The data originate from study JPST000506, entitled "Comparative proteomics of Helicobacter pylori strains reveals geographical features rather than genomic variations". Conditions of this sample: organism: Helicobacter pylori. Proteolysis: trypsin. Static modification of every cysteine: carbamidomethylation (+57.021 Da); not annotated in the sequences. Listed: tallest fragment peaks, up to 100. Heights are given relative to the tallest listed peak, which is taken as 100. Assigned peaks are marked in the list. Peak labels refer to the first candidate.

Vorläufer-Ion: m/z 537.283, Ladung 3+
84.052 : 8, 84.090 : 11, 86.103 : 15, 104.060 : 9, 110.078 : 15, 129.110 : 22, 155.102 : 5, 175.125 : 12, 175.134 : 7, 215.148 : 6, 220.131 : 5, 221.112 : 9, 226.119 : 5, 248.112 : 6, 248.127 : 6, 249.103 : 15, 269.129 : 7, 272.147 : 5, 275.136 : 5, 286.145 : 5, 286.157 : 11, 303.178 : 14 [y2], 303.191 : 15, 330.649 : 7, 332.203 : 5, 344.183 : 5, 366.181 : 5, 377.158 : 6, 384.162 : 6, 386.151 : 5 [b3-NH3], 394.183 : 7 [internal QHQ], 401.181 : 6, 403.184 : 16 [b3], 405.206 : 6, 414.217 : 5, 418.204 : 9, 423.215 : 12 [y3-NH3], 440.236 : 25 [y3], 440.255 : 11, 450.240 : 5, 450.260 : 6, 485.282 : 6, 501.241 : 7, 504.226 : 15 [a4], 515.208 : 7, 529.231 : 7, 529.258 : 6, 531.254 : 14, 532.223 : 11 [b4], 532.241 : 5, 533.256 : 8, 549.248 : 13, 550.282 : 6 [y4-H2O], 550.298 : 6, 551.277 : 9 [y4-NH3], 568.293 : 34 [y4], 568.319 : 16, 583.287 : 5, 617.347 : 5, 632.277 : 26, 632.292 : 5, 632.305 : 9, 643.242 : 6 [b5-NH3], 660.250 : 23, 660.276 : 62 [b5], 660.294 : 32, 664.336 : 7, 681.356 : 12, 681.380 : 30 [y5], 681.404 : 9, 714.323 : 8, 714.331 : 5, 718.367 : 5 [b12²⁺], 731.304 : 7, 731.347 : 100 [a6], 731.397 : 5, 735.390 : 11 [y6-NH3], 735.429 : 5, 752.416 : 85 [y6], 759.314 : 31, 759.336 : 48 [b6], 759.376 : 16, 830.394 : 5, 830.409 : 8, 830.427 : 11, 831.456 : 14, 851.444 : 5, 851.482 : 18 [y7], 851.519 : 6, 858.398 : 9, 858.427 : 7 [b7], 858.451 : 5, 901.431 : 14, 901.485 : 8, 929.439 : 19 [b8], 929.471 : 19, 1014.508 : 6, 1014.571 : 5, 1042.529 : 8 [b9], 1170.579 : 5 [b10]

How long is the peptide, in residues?
13 residues in total.

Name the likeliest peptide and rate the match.
MDREQVVALQHQR (confident)